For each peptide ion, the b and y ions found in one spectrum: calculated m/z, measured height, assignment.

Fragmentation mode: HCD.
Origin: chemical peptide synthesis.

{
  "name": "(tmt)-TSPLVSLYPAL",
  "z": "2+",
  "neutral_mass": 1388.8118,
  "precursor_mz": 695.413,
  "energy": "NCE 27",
  "mz": [203.1390,300.1918,418.2499,463.2551,628.3867,663.3712,727.4551,814.4872,927.5712,1090.6345],
  "intensity": [30,999,10,110,30,20,80,100,270,649],
  "ion": ["y2","y3","b2","y4","b4","y6","b5","b6","b7","b8"]
}

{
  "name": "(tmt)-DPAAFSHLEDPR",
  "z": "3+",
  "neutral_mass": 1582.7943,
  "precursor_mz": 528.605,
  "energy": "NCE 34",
  "mz": [175.1190,272.1717,345.1971,383.6957,387.1987,427.2118,442.2499,478.2454,513.2870,516.2413,534.7874,584.3242,599.3087,629.3253,656.8222,731.3926,766.3842,818.4246,853.4163],
  "intensity": [150,999,120,40,20,20,10,160,80,70,60,180,70,120,360,120,40,190,30],
  "ion": ["y1","y2","b1","y6^2+","y3","y7^2+","b2","b7^2+","b3","y4","b8^2+","b4","b9^2+","y5","b10^2+","b5","y6","b6","y7"]
}

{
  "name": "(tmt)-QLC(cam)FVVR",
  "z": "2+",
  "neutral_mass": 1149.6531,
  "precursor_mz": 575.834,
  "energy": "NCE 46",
  "mz": [175.1190,274.1874,358.2288,373.2558,471.3128,520.3242,631.3435,680.3549,778.4119,793.4389,877.4803],
  "intensity": [999,100,649,60,539,70,799,90,260,90,40],
  "ion": ["y1","y2","b1","y3","b2","y4","b3","y5","b4","y6","b5"]
}

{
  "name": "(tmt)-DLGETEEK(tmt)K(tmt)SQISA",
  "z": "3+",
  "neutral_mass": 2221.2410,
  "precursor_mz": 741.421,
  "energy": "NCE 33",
  "mz": [177.0870,290.1711,345.1971,458.2812,515.3027,610.3923,644.3453,674.9136,680.8716,739.4349,745.3929,789.9588,854.4801,859.5006,862.5195,874.4355,882.9908,903.0166,939.5328,967.0459,1003.4781],
  "intensity": [77,22,999,241,132,252,263,176,121,55,99,132,33,33,77,132,132,22,208,33,110],
  "ion": ["y2","y3","b1","b2","b3","y7^2+","b4","y8^2+","b8^2+","y9^2+","b5","y10^2+","y11^2+","b9^2+","y6","b6","y12^2+","b10^2+","y13^2+","b11^2+","b7"]
}

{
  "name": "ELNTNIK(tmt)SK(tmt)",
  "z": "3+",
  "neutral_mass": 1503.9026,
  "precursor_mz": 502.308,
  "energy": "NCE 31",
  "mz": [243.1339,357.1768,376.2757,410.7865,463.3078,467.3285,524.3500,574.8738,631.8953],
  "intensity": [75,25,325,999,425,524,674,549,924],
  "ion": ["b2","b3","y1","y3^2+","y2","y4^2+","y5^2+","y6^2+","y7^2+"]
}

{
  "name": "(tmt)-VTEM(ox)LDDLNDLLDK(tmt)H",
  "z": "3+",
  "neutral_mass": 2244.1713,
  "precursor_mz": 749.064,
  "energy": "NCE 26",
  "mz": [156.0768,257.1710,371.2265,427.7685,513.3347,542.3034,598.8455,628.3616,656.3589,741.4457,1045.5582,1049.5022],
  "intensity": [999,749,250,749,250,250,500,749,250,500,500,250],
  "ion": ["y1","y2^2+","y4^2+","y5^2+","y2","y7^2+","y8^2+","y3","y9^2+","y4","b14^2+","b7"]
}

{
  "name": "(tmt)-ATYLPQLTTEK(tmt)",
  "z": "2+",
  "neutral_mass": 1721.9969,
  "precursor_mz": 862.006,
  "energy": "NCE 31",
  "mz": [301.2073,376.2757,402.2550,505.3183,523.3082,565.3184,579.8502,606.3660,678.4024,707.4137,820.4977,903.5137,948.5563,1016.5978,1045.6091,1117.6455,1158.6931,1218.6931,1321.7565,1347.7357,1422.8042],
  "intensity": [160,180,150,70,50,470,20,100,909,150,80,70,40,80,999,40,130,20,80,50,80],
  "ion": ["b1","y1","b2","y2","y7^2+","b3","y8^2+","y3","b4","y4","y5","b6","y6","b7","y7","b8","y8","b9","y9","b10","y10"]
}

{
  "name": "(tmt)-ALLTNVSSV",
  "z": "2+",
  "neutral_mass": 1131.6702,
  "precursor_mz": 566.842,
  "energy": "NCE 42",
  "mz": [118.0863,205.1183,292.1503,301.2073,414.2914,527.3754,628.4232,742.4661,841.5345,928.5665],
  "intensity": [170,370,30,320,979,869,609,999,80,20],
  "ion": ["y1","y2","y3","b1","b2","b3","b4","b5","b6","b7"]
}

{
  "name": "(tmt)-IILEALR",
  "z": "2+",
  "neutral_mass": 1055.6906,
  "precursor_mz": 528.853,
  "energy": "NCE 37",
  "mz": [175.1190,288.2030,343.2543,359.2401,456.3383,488.2827,569.4224,601.3668,698.4650,714.4509,769.5021,882.5862],
  "intensity": [999,40,460,440,370,70,350,200,899,549,899,200],
  "ion": ["y1","y2","b1","y3","b2","y4","b3","y5","b4","y6","b5","b6"]
}